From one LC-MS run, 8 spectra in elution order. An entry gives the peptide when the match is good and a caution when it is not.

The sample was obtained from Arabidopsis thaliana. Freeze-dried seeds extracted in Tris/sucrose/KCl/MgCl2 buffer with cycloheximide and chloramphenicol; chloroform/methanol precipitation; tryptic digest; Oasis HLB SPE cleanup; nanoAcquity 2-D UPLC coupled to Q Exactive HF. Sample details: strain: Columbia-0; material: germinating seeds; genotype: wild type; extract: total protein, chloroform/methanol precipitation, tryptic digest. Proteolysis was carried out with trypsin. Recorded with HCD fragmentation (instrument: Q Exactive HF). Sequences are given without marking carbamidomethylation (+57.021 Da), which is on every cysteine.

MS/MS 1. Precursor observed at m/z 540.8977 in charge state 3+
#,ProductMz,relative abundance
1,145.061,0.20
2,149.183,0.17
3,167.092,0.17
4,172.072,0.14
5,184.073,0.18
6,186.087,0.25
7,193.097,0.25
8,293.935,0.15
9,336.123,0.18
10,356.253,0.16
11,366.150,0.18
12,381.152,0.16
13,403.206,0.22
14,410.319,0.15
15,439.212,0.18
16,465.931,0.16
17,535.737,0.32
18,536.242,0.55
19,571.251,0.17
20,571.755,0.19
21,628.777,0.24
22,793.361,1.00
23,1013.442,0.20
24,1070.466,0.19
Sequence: GSGYDAGGYGGEHHEK (highly likely, 90%)
Molecular formula: C68H93N21O26
Cleavages seen: 6 of 15
Species: Arabidopsis thaliana
Neutral mass: 1619.671 Da
Explained peaks: 793.361 y7, 535.737 y10(2+), 186.087 int(AGG), 628.777 y12(2+), 1013.442 y9, 145.061 b2, 571.755 y11(2+)+i, 1070.466 y10, 184.073 b3-H2O, 571.251 y11(2+), 381.152 int(GGEH)

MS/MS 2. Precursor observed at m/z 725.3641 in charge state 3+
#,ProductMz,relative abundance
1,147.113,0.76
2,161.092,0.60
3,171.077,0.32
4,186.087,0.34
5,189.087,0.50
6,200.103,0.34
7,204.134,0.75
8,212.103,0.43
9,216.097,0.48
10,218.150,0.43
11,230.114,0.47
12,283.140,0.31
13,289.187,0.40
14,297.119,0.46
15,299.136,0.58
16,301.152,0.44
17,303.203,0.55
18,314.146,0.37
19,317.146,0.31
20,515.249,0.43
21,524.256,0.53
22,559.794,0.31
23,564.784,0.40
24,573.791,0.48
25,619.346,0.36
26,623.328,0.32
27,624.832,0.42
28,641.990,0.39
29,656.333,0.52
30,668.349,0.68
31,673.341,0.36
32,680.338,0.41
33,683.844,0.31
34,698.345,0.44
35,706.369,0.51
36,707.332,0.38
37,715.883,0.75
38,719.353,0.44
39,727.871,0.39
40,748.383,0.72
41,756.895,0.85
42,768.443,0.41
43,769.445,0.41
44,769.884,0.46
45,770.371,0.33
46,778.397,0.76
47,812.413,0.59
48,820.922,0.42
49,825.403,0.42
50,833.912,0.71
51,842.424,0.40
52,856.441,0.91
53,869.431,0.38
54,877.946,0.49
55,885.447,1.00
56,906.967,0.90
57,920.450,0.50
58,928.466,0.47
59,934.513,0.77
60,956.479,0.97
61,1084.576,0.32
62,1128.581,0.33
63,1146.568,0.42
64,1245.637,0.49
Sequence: unknown
Neutral mass: 2173.070 Da

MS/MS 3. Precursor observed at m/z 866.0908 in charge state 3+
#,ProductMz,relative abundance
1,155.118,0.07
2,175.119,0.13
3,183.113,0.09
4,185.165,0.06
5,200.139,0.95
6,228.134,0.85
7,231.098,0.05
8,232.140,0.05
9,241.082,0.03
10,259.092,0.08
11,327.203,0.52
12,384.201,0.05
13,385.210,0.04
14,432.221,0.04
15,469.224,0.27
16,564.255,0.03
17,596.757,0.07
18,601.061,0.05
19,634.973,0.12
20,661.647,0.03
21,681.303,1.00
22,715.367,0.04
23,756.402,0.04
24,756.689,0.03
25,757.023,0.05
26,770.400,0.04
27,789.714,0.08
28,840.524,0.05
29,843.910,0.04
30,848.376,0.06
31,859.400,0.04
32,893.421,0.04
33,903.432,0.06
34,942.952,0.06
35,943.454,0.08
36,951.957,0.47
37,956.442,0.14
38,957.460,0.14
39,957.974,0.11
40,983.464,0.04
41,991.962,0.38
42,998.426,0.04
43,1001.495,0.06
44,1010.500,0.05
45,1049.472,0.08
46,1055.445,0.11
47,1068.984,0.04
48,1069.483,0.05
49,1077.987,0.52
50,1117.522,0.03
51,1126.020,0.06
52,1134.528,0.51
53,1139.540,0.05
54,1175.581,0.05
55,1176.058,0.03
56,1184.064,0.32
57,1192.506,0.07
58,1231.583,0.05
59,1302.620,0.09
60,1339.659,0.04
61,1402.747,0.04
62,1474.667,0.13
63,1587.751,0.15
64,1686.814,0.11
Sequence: NIVIGDAPVRTHEHGTTDPDYMR as its M+2 isotope (almost certain, 99%)
Molecular formula: C110H172N34O37S
Cleavages seen: 12 of 22
Neutral mass: 2595.251 Da (M+2 peak)
Explained peaks: 681.303 y5, 200.139 a2, 228.134 b2, 1077.987 y19(2+), 327.203 b3, 1134.528 y20(2+), 991.962 y17(2+), 1184.064 y21(2+), 469.224 y3, 956.442 y16(2+), 175.119 y1, 1055.445 y9, 789.714 y21(3+), 1049.472 y18(2+), 1192.506 y10, 596.757 y10(2+), 1126.020 y20-NH3(2+), 1069.483 y19-H2O(2+)+i, 757.023 y20(3+)+i, 1402.747 b13, 770.400 b14(2+), 385.210 int(VIGD), 1068.984 y19-H2O(2+), 998.426 y8, 756.689 y20(3+)

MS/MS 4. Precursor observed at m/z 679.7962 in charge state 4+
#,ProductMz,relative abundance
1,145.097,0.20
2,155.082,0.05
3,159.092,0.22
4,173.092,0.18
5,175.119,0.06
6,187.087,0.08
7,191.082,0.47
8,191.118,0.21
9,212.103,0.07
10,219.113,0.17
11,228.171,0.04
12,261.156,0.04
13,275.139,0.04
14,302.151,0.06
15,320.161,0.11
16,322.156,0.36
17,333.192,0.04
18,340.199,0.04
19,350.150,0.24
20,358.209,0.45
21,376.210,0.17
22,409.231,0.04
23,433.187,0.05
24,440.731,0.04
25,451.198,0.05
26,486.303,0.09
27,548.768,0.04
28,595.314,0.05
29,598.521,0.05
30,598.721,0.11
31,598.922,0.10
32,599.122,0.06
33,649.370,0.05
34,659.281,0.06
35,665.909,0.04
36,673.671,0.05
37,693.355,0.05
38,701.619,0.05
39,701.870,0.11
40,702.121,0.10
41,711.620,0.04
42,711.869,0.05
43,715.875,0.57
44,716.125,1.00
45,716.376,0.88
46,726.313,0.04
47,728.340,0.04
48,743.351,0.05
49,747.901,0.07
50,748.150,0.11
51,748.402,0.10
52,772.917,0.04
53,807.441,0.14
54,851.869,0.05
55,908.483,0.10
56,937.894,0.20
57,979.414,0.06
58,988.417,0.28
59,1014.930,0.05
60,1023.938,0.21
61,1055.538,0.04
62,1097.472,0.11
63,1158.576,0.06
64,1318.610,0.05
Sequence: YWTAFATGDCSHCSYTGTYKPNK as its M+1 isotope (almost certain, 99%)
Molecular formula: C120H167N31O38S2
Cleavages seen: 16 of 22
Neutral mass: 2715.156 Da (M+1 peak)
Explained peaks: 358.209 y3, 322.156 a2, 988.417 y17(2+), 350.150 b2, 159.092 imm. W, 1023.938 y18(2+), 937.894 y16(2+), 807.441 y7, 320.161 int(TAF), 1097.472 y19(2+), 908.483 y8, 486.303 y4, 979.414 y17-H2O(2+), 659.281 y17(3+), 302.151 int(TAF-H2O), 1158.576 y10, 649.370 y5, 851.869 y14(2+), 1318.610 y11, 1014.930 y18-H2O(2+), 451.198 b3, 433.187 b3-H2O, 261.156 y2, 340.199 y3-H2O, 728.340 y12(2+)

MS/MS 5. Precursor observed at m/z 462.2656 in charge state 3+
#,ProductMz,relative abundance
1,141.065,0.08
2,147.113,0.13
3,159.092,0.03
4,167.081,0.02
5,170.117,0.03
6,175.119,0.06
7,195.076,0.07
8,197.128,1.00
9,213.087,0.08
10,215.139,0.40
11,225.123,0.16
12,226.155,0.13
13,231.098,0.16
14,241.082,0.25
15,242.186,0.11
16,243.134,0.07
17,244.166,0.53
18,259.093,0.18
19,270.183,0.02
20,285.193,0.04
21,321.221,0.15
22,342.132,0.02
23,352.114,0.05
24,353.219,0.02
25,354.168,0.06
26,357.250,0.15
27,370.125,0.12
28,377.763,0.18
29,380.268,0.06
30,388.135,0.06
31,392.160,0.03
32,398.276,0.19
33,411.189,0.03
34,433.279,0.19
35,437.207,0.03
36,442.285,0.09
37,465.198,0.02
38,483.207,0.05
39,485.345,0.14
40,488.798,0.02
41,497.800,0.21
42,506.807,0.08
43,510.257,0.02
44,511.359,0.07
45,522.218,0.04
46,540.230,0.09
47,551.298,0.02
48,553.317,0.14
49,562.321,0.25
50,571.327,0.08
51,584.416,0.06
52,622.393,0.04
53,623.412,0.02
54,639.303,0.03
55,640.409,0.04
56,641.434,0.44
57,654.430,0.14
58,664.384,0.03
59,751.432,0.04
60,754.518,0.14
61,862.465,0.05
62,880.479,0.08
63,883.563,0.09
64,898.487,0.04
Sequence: ELEEELGVKLPK as its M+1 isotope (almost certain, 99%)
Molecular formula: C62H106N14O21
Cleavages seen: 10 of 11
Neutral mass: 1383.775 Da (M+1 peak)
Explained peaks: 244.166 y2, 641.434 y6, 215.139 a2, 241.082 int(EE-H2O), 562.321 y10-H2O(2+), 497.800 y9-H2O(2+), 398.276 int(LGVK), 433.279 y8-H2O(2+), 377.763 y7(2+), 259.093 int(EE), 231.098 int(EE-CO), 225.123 b2-H2O, 321.221 y6(2+), 357.250 y3, 754.518 y7, 485.345 y4, 226.155 y2-H2O, 147.113 y1, 370.125 int(EEE-H2O), 242.186 int(KL), 442.285 y8(2+), 883.563 y8, 506.807 y9(2+), 571.327 y10(2+), 243.134 b2, 354.168 b3-H2O, 388.135 int(EEE), 584.416 y5, 483.207 b4-H2O, 285.193 int(GVK), 270.183 int(LGV)

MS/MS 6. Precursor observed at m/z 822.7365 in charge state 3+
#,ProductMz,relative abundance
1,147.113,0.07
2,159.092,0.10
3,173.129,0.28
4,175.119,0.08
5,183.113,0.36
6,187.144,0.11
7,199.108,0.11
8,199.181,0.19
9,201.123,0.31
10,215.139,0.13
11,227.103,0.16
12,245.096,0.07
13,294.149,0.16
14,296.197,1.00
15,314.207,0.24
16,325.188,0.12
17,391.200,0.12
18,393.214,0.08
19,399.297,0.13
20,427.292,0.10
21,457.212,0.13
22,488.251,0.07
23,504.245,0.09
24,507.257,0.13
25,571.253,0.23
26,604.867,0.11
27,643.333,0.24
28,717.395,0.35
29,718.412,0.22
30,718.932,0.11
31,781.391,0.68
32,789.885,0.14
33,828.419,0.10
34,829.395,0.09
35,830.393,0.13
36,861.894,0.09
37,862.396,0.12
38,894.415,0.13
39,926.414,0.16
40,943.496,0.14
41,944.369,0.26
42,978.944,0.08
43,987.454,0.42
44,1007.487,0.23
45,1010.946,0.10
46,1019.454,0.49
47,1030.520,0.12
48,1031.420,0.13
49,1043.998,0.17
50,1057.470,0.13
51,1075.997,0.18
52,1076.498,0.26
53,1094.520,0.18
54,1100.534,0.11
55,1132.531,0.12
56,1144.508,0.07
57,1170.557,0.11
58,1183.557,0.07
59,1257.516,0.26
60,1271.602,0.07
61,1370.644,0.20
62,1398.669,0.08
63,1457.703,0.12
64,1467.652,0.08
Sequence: VTLIWENRNEDSPEPINYM(ox)K as its M+2 isotope (almost certain, 99%)
Molecular formula: C108H166N28O36S
Cleavages seen: 12 of 19
Neutral mass: 2465.188 Da (M+2 peak)
Explained peaks: 296.197 b3-H2O, 781.391 y6, 1019.454 y16(2+), 987.454 y16-CH4SO(2+), 183.113 b2-H2O, 717.395 y6-CH4SO, 201.123 b2, 173.129 a2, 1076.498 y17(2+)+i, 314.207 b3, 1007.487 y8, 571.253 y4, 1075.997 y17(2+), 1094.520 y9, 1043.998 y17-CH4SO(2+), 926.414 y15(2+), 294.149 y2, 227.103 int(PE), 457.212 y3, 215.139 int(TL), 894.415 y15-CH4SO(2+), 507.257 y4-CH4SO, 399.297 a4, 391.200 y6(2+), 1457.703 b12, 862.396 y14(2+)+i, 1030.520 y9-CH4SO, 1132.531 y18(2+), 325.188 int(PIN), 1100.534 y18-CH4SO(2+), 199.108 int(PE-CO), 187.144 int(TL-CO), 1010.946 y16-NH3(2+), 159.092 imm. W, 427.292 b4, 504.245 y8(2+), 861.894 y14(2+), 393.214 y3-CH4SO, 147.113 y1, 488.251 int(PINY)

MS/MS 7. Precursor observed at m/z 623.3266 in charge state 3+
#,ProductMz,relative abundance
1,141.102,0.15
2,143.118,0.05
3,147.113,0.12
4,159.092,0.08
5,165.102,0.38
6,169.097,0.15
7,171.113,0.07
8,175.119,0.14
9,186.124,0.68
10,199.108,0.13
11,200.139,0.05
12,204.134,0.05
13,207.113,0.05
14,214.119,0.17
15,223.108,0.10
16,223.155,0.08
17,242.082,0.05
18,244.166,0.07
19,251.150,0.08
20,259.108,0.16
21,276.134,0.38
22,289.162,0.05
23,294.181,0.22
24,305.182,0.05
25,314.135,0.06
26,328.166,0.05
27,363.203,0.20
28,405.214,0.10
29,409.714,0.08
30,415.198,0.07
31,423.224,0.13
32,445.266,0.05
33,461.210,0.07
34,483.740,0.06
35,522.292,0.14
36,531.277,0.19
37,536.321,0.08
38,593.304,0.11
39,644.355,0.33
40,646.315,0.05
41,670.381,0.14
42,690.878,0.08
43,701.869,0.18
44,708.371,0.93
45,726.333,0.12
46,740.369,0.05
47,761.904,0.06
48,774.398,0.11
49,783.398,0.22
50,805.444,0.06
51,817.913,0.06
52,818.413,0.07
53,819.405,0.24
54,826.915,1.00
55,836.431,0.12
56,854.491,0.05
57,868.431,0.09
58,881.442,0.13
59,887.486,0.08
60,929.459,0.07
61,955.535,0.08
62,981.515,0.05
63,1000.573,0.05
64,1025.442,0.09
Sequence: NVSYDSEVTAILENRR as its M+2 isotope (highly likely, 90%)
Molecular formula: C78H128N24O29
Cleavages seen: 7 of 15
Neutral mass: 1866.958 Da (M+2 peak)
Explained peaks: 826.915 y14(2+), 186.124 a2, 644.355 y11(2+), 783.398 y13(2+), 701.869 y12(2+), 214.119 b2, 175.119 y1, 774.398 y13-H2O(2+), 955.535 y8-NH3, 536.321 y9(2+), 818.413 y14-H2O(2+)+i, 817.913 y14-H2O(2+), 445.266 y3, 854.491 y7-NH3

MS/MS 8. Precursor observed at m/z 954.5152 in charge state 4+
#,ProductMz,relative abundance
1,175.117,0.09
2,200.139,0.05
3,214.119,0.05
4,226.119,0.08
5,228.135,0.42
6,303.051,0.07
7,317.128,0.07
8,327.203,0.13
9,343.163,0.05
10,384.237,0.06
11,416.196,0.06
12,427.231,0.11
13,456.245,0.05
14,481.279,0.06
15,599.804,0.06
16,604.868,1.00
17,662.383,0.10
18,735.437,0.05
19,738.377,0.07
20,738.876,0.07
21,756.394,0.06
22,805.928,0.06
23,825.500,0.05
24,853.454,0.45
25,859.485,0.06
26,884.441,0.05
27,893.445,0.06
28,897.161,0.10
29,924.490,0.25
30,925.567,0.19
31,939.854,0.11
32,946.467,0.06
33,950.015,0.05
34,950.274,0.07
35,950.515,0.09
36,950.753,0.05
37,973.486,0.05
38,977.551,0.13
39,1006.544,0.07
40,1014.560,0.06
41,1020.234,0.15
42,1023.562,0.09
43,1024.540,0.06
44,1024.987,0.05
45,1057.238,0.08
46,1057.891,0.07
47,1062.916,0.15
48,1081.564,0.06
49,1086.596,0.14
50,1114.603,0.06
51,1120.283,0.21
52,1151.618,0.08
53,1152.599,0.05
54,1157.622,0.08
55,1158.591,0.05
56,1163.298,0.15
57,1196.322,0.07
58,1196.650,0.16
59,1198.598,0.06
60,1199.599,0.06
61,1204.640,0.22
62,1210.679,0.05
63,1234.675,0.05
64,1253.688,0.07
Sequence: INVETAQQLQN(deam)QQDNRGNIVKVN(deam)GPFGVIRPPLR (less likely, 20%); alternatively INVETAQQLQNQQDN(deam)RGNIVKVN(deam)GPFGVIRPPLR (less likely, 20%); alternatively INVETAQQLQNQQDNRGN(deam)IVKVN(deam)GPFGVIRPPLR (less likely, 15%); alternatively INVETAQQLQNQQDNRGNIVKVN(deam)GPFGVIRPPLR as its M+1 isotope (less likely, 10%)
Neutral mass: 3814.032 Da
Explained peaks (top candidate): 604.868 y11(2+), 228.135 b2, 1196.650 y32(3+), 327.203 b3, 662.383 y12(2+), 175.117 y1, 950.274 p-NH3(4+), 738.377 b7-H2O, 756.394 b7, 735.437 y20(3+), 200.139 a2, 950.015 p-H2O(4+), 1234.675 y33(3+), 884.441 b8, 825.500 y15(2+), 343.163 int(NVE), 456.245 b4